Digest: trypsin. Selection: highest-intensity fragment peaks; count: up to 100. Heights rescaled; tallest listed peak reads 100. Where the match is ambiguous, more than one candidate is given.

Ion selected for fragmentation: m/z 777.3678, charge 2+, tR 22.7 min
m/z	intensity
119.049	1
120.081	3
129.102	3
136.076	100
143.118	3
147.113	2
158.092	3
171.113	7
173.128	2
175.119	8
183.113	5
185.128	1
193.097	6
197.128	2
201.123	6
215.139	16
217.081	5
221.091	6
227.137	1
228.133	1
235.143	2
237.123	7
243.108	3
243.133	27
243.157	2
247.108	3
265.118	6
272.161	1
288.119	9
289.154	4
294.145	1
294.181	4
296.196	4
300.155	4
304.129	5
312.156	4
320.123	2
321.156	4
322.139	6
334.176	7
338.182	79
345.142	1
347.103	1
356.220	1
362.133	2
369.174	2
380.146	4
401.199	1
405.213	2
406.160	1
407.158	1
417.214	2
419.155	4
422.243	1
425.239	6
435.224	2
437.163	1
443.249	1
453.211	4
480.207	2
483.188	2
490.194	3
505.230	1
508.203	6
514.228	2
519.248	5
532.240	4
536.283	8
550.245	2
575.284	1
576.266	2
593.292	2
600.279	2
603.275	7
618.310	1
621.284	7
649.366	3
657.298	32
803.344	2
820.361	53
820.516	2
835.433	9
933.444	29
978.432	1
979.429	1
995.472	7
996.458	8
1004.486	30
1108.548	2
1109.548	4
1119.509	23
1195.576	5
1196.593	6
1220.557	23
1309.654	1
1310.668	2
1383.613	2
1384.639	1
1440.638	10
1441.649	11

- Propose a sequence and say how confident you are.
  IGYTDALYGFDYR - 99%

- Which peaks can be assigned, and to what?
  [(120.081, "F immonium"), (136.076, "Y immonium"), (143.118, "a2"), (158.092, "y1-NH3"), (171.113, "b2"), (175.119, "y1"), (185.128, "internal-AL"), (193.097, "internal-GY-CO"), (217.081, "internal-TD"), (221.091, "internal-GY"), (237.123, "internal-YT-CO"), (247.108, "internal-YT-H2O"), (265.118, "internal-YT"), (288.119, "internal-TDA"), (300.155, "internal-DAL"), (304.129, "internal-GYT-H2O"), (320.123, "internal-GFD"), (321.156, "y2-NH3"), (322.139, "internal-GYT"), (334.176, "b3"), (338.182, "y2"), (362.133, "internal-YTD-H2O"), (380.146, "internal-YTD"), (401.199, "internal-TDAL"), (405.213, "internal-ALYG"), (417.214, "b4-H2O"), (435.224, "b4"), (437.163, "internal-GYTD"), (453.211, "y3"), (483.188, "internal-YGFD"), (532.240, "b5-H2O"), (550.245, "b5"), (593.292, "a6"), (600.279, "y4"), (603.275, "b6-H2O"), (621.284, "b6"), (657.298, "y5"), (820.361, "y6"), (933.444, "y7"), (1004.486, "y8"), (1119.509, "y9"), (1220.557, "y10"), (1383.613, "y11"), (1440.638, "y12"), (1441.649, "y12+i")]

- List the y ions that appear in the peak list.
  y1, y2, y3, y4, y5, y6, y7, y8, y9, y10, y11 and y12.

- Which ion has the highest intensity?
  It is Y immonium at m/z 136.076: the immonium ion of tyrosine.